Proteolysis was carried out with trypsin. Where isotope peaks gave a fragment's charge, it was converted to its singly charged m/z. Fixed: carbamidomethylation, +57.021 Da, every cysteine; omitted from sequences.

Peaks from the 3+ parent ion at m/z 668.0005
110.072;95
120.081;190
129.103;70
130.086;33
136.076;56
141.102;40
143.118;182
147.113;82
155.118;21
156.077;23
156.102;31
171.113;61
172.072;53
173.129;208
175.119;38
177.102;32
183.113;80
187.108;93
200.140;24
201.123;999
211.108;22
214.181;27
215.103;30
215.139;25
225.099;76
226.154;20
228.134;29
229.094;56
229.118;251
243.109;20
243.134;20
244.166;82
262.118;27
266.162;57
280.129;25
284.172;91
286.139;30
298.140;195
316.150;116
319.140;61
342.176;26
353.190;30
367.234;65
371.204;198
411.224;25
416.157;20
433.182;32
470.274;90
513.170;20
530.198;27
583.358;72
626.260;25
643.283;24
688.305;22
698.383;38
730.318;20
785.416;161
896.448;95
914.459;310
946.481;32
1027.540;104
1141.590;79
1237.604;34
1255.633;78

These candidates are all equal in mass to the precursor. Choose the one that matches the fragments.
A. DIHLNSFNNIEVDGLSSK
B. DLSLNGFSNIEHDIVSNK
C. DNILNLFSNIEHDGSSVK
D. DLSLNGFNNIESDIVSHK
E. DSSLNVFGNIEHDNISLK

Answer: D (DLSLNGFNNIESDIVSHK).

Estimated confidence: almost certain, 99%
Ion assignments: 110.072 = imm. H, 120.081 = imm. F, 129.103 = y1-H2O, 130.086 = y1-NH3, 147.113 = y1, 172.072 = NG internal, 177.102 = y3-H2O++, 187.108 = VS internal, 200.140 = LN-CO internal, 201.123 = a2, 211.108 = b2-H2O, 215.139 = IE-CO internal, 225.099 = SH internal, 228.134 = LN internal, 229.094 = NN internal, 229.118 = b2, 243.134 = IE internal, 262.118 = FN internal, 266.162 = y2-H2O, 284.172 = y2, 298.140 = b3-H2O, 316.150 = b3, 319.140 = NGF internal, 342.176 = NNI internal, 353.190 = y3-H2O, 371.204 = y3, 411.224 = b4-H2O, 433.182 = NGFN internal, 470.274 = y4, 583.358 = y5, 698.383 = y6, 785.416 = y7, 896.448 = y8-H2O, 914.459 = y8, 1027.540 = y9, 1141.590 = y10, 1255.633 = y11